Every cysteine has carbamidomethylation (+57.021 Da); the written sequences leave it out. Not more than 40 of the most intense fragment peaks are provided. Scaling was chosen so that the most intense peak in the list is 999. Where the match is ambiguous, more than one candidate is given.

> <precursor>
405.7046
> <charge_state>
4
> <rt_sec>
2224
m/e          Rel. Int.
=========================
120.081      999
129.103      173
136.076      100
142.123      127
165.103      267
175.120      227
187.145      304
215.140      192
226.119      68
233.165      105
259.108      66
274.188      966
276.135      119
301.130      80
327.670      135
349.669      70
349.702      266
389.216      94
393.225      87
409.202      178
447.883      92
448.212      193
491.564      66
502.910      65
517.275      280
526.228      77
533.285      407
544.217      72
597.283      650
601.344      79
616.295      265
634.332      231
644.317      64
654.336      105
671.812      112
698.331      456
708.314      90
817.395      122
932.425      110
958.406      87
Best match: IFQGNKDYHQDVR (prob. 0.99)
Monoisotopic mass: 1618.7852 Da | Error: +2.5 ppm | Explained intensity: 50% | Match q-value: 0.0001 | Protein match: Discoidin, CUB and LCCL domain-containing protein 2 (DCBLD2, Q96PD2) | Location: 405-417 | Measured neutral mass: 1618.789 Da
Annotated peaks: {"immonium F": 120.08, "immonium Y": 136.08, "y1": 175.12, "a2": 233.17, "y2": 274.19, "int FQ": 276.14, "int YH": 301.13, "y5(2+)": 327.67, "b3": 389.22, "y6(2+)": 409.20, "y12(3+)": 502.91, "y4": 517.28, "int DYHQ": 544.22, "b10(2+)": 616.30, "y5": 654.34, "y11-NH3(2+)": 671.81, "y6": 817.40, "y7": 932.43}

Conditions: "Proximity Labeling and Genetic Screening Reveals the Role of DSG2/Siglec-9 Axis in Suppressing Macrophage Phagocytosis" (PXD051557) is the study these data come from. Sample from Homo sapiens. Sample details: strain: A375 melanoma cell line; material: cells; extract: streptavidin enrichment of biotinylated proteins. Proteolytic enzyme: trypsin. Acquired on Q Exactive with HCD.